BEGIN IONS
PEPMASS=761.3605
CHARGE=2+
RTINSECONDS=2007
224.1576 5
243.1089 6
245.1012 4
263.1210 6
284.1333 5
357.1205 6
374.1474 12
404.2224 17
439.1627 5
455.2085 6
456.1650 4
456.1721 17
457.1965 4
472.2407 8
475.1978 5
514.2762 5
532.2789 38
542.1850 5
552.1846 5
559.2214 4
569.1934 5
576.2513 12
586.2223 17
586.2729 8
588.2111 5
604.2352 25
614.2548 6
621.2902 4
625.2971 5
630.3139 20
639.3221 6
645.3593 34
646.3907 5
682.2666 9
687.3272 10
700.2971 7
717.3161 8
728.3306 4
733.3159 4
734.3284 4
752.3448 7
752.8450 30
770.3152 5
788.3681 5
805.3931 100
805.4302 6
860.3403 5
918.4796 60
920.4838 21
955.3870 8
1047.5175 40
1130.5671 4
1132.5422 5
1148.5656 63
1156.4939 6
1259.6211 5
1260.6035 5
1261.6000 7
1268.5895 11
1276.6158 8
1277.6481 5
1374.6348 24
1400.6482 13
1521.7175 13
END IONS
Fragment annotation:
243.1089 → internal NQ
357.1205 → b3-NH3
374.1474 → b3
404.2224 → y3
475.1978 → b4
514.2762 → y4-H2O
532.2789 → y4
586.2223 → b5-H2O
604.2352 → b5
645.3593 → y5
687.3272 → y11-NH3²⁺
700.2971 → b6-NH3
717.3161 → b6
752.3448 → precursor-H2O²⁺
752.8450 → precursor-NH3²⁺
788.3681 → y6-NH3
805.3931 → y6
918.4796 → y7
1047.5175 → y8
1130.5671 → y9-H2O
1148.5656 → y9
1276.6158 → y10
Top candidate: MNQTELC[+57.0215]LQTQR (prob. 0.99)
Modified residues: carbamidomethylation on C7; Theoretical neutral mass: 1520.7075 Da; Precursor error: -0.7 ppm; Explained intensity: 62%; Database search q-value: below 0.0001; Source protein: NLR family pyrin domain containing 8 (NLRP8, E1BL33); Position in protein: 110-121; Measured neutral mass: 1520.706 Da; Stretches of unproven order: M1-N2, T10-R12

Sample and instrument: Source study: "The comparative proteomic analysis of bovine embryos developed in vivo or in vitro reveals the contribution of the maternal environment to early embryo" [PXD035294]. The sample was obtained from Bos taurus. Sample details: material: pool of 4 embryos; time: 4-6 cell stage. Digestion: trypsin. Spectra were acquired on timsTOF.